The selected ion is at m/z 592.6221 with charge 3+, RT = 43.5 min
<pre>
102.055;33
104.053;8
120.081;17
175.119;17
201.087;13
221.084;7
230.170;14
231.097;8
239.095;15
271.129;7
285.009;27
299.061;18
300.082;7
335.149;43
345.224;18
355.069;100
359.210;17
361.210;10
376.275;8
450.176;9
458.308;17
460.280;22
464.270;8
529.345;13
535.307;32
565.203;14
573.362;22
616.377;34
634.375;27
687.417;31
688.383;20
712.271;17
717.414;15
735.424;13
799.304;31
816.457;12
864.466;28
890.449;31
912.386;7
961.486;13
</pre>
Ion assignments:
175.119 → y(1) +R
335.149 → y(2) +C(cam)
450.176 → y(3) +D
565.203 → y(4) +D
712.271 → y(5) +F
799.304 → y(6) +S
912.386 → y(7) +L
535.307 → b(3) +(tmt)-GTF
634.375 → b(4) +V
735.424 → b(5) +T
864.466 → b(6) +E
717.414 → b(5)-H2O
102.055 → imm E
120.081 → imm F
230.170 → tag ion
Proposed sequence: (tmt)-GTFVTELSFDDC(cam)R [99%]
Mods: a TMT 6/10/11-plex tag on the N-terminus and carbamidomethylation on C12 | Molecular formula: C74[13C]4H119N18[15N]O26S | Precursor error: +2.6 ppm | Backbone bonds with an ion: 10 of 12 | Measured neutral mass: 1774.844 Da | Stretches of unproven order: G1-F3
Further peaks fit a co-eluting peptide: (tmt)-MVIDSDAEASALGLR [z=3] - y(3) 345.224, y(4) 458.308, b(2) 460.280, y(5) 529.345, b(3) 573.362, y(6) 616.377, y(7) 687.417, y(8) 816.457, b(6) 890.449, b(7) 961.486

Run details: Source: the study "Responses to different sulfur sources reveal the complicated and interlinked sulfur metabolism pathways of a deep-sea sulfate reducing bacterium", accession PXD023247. Source species: Oceanidesulfovibrio marinus. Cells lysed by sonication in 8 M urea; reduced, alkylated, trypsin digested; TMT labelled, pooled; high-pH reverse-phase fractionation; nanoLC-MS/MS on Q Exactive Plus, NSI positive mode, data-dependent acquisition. The digestion used trypsin. Instrument and fragmentation method: Q Exactive Plus, HCD.